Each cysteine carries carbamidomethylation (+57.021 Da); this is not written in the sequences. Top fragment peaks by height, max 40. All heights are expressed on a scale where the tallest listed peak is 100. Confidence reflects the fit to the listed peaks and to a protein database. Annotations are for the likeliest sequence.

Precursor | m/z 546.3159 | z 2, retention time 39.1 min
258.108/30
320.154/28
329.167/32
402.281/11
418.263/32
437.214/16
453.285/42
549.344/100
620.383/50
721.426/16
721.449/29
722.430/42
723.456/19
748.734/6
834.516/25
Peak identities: 258.108 = b3, 402.281 = y3, 453.285 = y8++, 549.344 = y4, 620.383 = y5, 721.426 = y6, 834.516 = y7
Top candidate: GEALTAFVKR
Posterior probability: 0.99
Could also be: n/a
Formula: C49H82N14O14 | Calculated mass: 1090.6135 Da | Matched intensity: 57% | Cleavages seen: 6 of 9 | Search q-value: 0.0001 | Observed mass: 1090.617 Da

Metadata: Taxon: Flavobacterium johnsoniae. The sample: medium: CYE medium. The sample was digested using trypsin. Instrument | timsTOF Pro.